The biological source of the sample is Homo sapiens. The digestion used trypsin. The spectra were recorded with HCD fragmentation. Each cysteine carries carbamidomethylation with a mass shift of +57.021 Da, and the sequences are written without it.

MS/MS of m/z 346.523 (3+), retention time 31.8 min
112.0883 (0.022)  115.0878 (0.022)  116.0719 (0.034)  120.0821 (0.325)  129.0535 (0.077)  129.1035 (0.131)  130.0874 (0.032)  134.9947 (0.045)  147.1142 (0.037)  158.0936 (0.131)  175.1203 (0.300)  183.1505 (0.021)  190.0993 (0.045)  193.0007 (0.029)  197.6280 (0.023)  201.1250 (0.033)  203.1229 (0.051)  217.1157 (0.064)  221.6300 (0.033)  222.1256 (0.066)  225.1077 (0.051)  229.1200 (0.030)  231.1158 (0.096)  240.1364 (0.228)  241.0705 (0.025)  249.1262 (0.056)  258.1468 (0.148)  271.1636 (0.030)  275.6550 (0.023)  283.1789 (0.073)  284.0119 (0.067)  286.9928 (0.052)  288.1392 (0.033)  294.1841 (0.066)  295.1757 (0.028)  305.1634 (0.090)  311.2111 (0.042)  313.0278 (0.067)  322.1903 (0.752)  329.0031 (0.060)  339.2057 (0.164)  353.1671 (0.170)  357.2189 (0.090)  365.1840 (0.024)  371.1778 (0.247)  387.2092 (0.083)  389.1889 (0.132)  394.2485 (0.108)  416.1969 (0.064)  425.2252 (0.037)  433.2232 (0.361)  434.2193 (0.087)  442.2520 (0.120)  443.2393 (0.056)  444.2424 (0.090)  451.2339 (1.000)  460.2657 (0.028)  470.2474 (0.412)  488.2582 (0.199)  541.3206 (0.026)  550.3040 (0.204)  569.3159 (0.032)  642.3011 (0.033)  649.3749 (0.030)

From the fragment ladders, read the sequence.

Converting the precursor at m/z 346.523 (3+) to neutral mass gives 1036.547 Da.

With water plus a proton (19.018) as the starting point, the y ladder from the C-terminus reads:
y1 175.1203: +156.1025 = R
y2 322.1903: +147.0700 = F
y3 451.2339: +129.0436 = E
y4 550.3040: +99.0701 = V
y5 649.3749: +99.0709 = V
Remainder from the last y ion to MH+: 388.18 = a gap, not read here

b ions: N-terminus first, starting mass one proton (1.007):
b2 258.1468: +257.1395 = a mass that would fit E + K, or R + T
b3 389.1889: +131.0421 = M
b4 488.2582: +99.0693 = V

These steps get as far as (257.1395 Da)MVVEFR, leaving the gaps open.

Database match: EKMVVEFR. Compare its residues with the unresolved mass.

EK accounts for the 257.1395 gap (calc. 257.138).
Calculated mass 1036.538 Da; observed 1036.547 Da.

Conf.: almost certain
Peaks accounted for: 175.1203: y1 +R; 322.1903: y2 +F; 451.2339: y3 +E; 550.3040: y4 +V; 275.6550: y4++; 649.3749: y5 +V; 258.1468: b2 +EK; 389.1889: b3 +M; 488.2582: b4 +V; 158.0936: y1-NH3; 305.1634: y2-NH3; 433.2232: y3-H2O; 217.1157: y3-H2O++; 240.1364: b2-H2O; 371.1778: b3-H2O; 470.2474: b4-H2O; 569.3159: b5-H2O; 460.2657: a4; 201.1250: VE-CO internal; 229.1200: VE internal; 112.0883: imm R-NH3; 120.0821: imm F